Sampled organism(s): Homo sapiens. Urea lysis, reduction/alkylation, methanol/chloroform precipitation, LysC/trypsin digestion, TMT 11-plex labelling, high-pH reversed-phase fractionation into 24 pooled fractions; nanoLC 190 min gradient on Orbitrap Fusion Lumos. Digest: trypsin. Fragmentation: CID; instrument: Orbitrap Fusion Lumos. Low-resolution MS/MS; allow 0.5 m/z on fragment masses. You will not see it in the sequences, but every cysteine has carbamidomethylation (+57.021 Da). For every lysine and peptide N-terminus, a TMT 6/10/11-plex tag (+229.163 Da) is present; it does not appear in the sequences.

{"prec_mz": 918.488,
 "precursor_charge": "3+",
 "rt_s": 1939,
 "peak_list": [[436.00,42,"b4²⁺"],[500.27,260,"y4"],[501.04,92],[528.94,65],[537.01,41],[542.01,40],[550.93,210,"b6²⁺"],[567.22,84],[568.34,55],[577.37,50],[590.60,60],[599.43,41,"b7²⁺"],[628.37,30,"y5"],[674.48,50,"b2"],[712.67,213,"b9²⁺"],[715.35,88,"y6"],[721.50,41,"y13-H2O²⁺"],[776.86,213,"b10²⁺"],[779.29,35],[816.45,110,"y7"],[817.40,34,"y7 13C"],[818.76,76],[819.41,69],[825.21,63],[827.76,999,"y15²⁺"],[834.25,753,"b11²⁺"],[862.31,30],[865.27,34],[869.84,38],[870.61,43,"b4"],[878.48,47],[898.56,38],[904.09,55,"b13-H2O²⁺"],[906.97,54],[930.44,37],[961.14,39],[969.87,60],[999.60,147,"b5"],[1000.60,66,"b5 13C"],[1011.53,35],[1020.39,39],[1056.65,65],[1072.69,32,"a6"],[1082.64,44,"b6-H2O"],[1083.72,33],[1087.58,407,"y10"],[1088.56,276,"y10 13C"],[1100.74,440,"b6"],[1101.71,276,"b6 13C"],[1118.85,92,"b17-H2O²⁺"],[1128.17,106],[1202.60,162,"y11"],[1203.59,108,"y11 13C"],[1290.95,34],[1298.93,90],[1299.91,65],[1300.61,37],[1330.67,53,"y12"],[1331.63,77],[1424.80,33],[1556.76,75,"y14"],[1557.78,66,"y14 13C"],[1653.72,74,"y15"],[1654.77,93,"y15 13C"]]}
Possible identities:
* SKPVETPPEQN(+0.98)GTLTSQPNNR (95%)
Formula: C111[13C]8H195N31[15N]2O41; Theoretical neutral mass: 2752.4397 Da; Intensity explained: 76%; Backbone bonds with an ion: 12 of 20; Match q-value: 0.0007; From protein: Synaptosomal-associated protein 29 (SNAP29, O95721); Organism: Homo sapiens; Precursor neutral mass: 2752.442 Da; Order not shown by the fragments: S1-K2, P3-V4, P8-E9, G12-L14, P18-R21